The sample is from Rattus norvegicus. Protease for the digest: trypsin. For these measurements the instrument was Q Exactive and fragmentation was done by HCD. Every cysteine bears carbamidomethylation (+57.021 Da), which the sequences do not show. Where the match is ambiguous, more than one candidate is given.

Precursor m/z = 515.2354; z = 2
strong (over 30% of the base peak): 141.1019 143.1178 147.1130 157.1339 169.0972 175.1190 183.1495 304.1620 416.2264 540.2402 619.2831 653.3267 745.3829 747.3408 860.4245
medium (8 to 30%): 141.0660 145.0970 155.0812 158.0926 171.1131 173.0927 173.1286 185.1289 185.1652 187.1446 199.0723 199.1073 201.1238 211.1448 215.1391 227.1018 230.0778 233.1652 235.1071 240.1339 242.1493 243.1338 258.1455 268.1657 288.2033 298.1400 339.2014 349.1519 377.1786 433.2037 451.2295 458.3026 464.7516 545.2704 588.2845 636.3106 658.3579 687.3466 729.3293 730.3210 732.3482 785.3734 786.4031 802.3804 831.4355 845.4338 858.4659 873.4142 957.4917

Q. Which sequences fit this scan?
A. GGDFLYSDR
Reliability: 0.99
Could also be: nothing close

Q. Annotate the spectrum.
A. [(175.1190, "y1"), (540.2402, "y4"), (653.3267, "y5"), (230.0778, "b3"), (158.0926, "y1-NH3"), (377.1786, "y3")]
Apparently also in the isolation window: APIQWEER (2+), giving b2 169.0972, y2 304.1620, y3 433.2037, y4 619.2831, y5 747.3408, y6 860.4245